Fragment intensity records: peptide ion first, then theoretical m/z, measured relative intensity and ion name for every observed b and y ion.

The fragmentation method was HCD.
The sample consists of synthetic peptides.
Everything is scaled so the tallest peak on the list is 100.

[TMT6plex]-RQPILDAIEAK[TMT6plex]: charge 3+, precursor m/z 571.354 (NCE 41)
193.639 (4) <b1^2>; 257.669 (7) <b2^2>; 306.195 (8) <b3^2>; 362.737 (12) <b4^2>
376.276 (27) <y1>; 386.271 (9) <b1>; 419.279 (7) <b5^2>; 447.313 (37) <y2>
476.793 (100) <b6^2>; 512.311 (17) <b7^2>; 514.330 (3) <b2>; 568.853 (4) <b8^2>
576.355 (40) <y3>; 611.383 (2) <b3>; 633.374 (5) <b9^2>; 689.440 (10) <y4>
724.467 (4) <b4>; 760.477 (12) <y5>; 837.551 (2) <b5>; 875.504 (6) <y6>
952.578 (21) <b6>; 988.588 (3) <y7>; 1023.615 (7) <b7>; 1198.724 (1) <y9>
1265.741 (2) <b9>

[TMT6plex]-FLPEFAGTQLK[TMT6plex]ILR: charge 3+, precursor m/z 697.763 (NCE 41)
175.119 (35) <y1>; 288.203 (5) <y2>; 377.239 (100) <b1>; 379.776 (2) <y4^2>
401.287 (7) <y3>; 436.318 (2) <y5^2>; 490.323 (76) <b2>; 500.347 (3) <y6^2>
550.871 (3) <y7^2>; 579.382 (5) <y8^2>; 587.375 (1) <b3>; 614.901 (5) <y9^2>
716.418 (55) <b4>; 752.956 (8) <y11^2>; 758.545 (5) <y4>; 801.482 (62) <y12^2>
846.000 (9) <b11^2>; 858.024 (12) <y13^2>; 863.486 (16) <b5>; 871.629 (8) <y5>
902.542 (3) <b12^2>; 934.524 (9) <b6>; 959.084 (4) <b13^2>; 991.545 (5) <b7>
999.688 (5) <y6>; 1092.593 (3) <b8>; 1100.735 (7) <y7>; 1157.757 (18) <y8>
1228.794 (16) <y9>; 1375.862 (11) <y10>; 1504.905 (8) <y11>; 1601.958 (16) <y12>

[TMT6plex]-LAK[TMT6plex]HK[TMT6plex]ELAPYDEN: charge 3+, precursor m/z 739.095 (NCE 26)
133.061 (11) <y1>; 262.103 (3) <y2>; 343.254 (5) <b1>; 377.130 (3) <y3>
386.278 (6) <b3^2>; 414.291 (2) <b2>; 454.808 (5) <b4^2>; 633.437 (8) <b5^2>
637.246 (51) <y5>; 697.958 (18) <b6^2>; 708.284 (12) <y6>; 754.500 (35) <b7^2>
790.019 (100) <b8^2>; 821.368 (3) <y7>; 901.496 (2) <y11^2>; 920.077 (3) <b10^2>
937.015 (3) <y12^2>; 977.590 (8) <b11^2>; 1042.111 (6) <b12^2>

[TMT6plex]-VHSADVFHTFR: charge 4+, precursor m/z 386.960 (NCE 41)
175.119 (100) <y1>; 212.121 (2) <y3^2>; 233.652 (44) <b2^2>; 277.168 (33) <b3^2>
280.651 (11) <y4^2>; 312.687 (6) <b4^2>; 322.187 (26) <y2>; 329.239 (86) <b1>
354.185 (2) <y5^2>; 370.200 (60) <b5^2>; 423.235 (51) <y3>; 466.298 (32) <b2>
553.330 (5) <b3>; 560.294 (25) <y4>; 624.367 (5) <b4>; 707.362 (15) <y5>
739.394 (29) <b5>; 806.431 (3) <y6>; 921.458 (3) <y7>

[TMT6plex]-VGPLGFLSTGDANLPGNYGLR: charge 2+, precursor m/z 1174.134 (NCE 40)
175.119 (30) <y1>; 288.203 (3) <y2>; 329.239 (60) <b1>; 345.224 (8) <y3>
386.260 (45) <b2>; 483.313 (7) <b3>; 508.288 (11) <y4>; 596.397 (21) <b4>
622.331 (5) <y5>; 653.418 (32) <b5>; 679.352 (5) <y6>; 776.405 (50) <y7>
800.487 (32) <b6>; 889.489 (13) <y8>; 913.571 (20) <b7>; 1000.603 (8) <b8>
1003.532 (7) <y9>; 1074.569 (100) <y10>; 1101.651 (3) <b9>; 1158.672 (2) <b10>
1189.596 (6) <y11>; 1246.617 (11) <y12>; 1273.699 (17) <b11>; 1344.736 (4) <b12>
1347.665 (8) <y13>; 1434.697 (22) <y14>; 1458.779 (12) <b13>; 1547.781 (12) <y15>
1571.863 (5) <b14>; 1694.850 (5) <y16>; 1751.871 (9) <y17>; 1864.955 (2) <y18>
1962.008 (3) <y19>